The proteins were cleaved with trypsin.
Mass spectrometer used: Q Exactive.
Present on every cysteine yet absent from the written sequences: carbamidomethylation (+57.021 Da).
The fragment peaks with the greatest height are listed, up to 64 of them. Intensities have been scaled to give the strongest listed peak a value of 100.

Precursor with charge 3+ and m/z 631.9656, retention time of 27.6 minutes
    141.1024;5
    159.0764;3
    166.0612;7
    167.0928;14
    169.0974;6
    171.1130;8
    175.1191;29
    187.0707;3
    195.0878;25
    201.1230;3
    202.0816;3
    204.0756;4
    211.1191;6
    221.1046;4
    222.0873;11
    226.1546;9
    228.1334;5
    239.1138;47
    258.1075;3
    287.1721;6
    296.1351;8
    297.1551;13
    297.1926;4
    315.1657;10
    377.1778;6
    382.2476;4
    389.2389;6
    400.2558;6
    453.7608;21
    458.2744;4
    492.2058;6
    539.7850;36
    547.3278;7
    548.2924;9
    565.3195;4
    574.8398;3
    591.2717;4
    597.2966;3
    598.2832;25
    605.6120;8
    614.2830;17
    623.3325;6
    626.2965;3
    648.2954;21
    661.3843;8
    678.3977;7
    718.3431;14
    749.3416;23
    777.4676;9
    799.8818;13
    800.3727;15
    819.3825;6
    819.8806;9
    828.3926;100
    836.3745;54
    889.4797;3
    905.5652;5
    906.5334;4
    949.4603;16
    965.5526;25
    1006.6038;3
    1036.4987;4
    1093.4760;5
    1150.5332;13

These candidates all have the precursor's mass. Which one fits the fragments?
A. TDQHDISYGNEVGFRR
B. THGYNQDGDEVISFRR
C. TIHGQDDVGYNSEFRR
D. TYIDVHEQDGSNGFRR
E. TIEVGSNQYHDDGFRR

B, that is, THGYNQDGDEVISFRR. How many b and y ions does each candidate match? 1 for A, 13 for B, 1 for C, 2 for D and 1 for E.

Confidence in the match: 0.99
Assignments: 828.3926 = y14 2+, 239.1138 = b2, 539.7850 = y9 2+, 175.1191 = y1, 598.2832 = y15 3+, 195.0878 = internal-HG, 453.7608 = y7 2+, 167.0928 = internal-HG-CO, 718.3431 = y12 2+, 799.8818 = y13 2+, 548.2924 = y4-NH3, 777.4676 = y6, 819.8806 = y14-NH3 2+, 296.1351 = b3, 661.3843 = y5-NH3, 678.3977 = y5, 819.3825 = y14-H2O 2+, 389.2389 = y6 2+, 211.1191 = a2, 221.1046 = b2-H2O, 565.3195 = y4, 201.1230 = internal-IS, 626.2965 = prec-NH3 3+, 889.4797 = y7-NH3, 597.2966 = y10 2+